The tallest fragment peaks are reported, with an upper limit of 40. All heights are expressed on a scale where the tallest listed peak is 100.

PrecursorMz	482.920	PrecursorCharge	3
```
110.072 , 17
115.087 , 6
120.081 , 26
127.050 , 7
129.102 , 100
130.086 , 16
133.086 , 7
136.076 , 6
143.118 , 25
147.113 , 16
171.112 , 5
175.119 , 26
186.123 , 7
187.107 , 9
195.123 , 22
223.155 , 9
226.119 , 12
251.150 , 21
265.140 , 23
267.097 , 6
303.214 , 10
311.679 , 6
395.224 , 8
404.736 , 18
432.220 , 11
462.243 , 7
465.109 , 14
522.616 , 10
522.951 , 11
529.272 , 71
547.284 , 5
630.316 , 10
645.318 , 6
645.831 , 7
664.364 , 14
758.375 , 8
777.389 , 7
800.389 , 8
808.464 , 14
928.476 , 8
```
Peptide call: GNKKNAGFTPQER (prob. 0.90)
Chemical formula: C61H99N21O20
Calculated monoisotopic mass: 1445.7375 Da
Backbone bonds with an ion: 5 of 12
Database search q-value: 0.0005
Residues whose order the peaks leave open: G1-G7, Q11-E12
Fragment assignments: [(120.081, "Imm-F"), (175.119, "y1"), (265.140, "y4++"), (432.220, "y3"), (529.272, "y4"), (630.316, "y5"), (777.389, "y6")]

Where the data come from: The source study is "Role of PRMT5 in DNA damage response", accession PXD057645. Sample organism: Homo sapiens. Proteins were cut into peptides with trypsin. These are HCD spectra acquired on Orbitrap Exploris 240.